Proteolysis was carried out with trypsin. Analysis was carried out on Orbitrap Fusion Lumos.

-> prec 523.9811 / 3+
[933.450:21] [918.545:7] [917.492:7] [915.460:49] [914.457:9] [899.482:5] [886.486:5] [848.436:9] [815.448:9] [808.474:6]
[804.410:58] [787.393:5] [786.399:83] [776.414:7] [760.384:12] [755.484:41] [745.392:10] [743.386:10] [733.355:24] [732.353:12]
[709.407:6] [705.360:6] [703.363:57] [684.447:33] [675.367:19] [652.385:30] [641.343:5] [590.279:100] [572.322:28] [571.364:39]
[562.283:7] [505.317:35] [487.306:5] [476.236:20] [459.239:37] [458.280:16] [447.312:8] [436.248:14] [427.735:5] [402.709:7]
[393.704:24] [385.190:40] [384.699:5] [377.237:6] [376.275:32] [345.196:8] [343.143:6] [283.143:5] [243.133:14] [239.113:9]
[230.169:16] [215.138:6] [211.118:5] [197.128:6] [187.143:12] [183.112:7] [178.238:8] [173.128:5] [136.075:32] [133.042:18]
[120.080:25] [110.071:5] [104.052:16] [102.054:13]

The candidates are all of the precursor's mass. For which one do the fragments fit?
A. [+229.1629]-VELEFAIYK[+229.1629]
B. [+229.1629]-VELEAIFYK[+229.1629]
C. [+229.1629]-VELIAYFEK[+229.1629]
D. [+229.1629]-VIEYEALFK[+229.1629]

The answer is C.

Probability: 0.99
Assignments: imm E 102.054, imm F 120.080, imm Y 136.075, intact tag 230.169, y1 376.275, b2 458.280, y2-H2O 487.306, y2 505.317, b3 571.364, y3 652.385, b4 684.447, b5 755.484, y4 815.448, y5 886.486, b6 918.545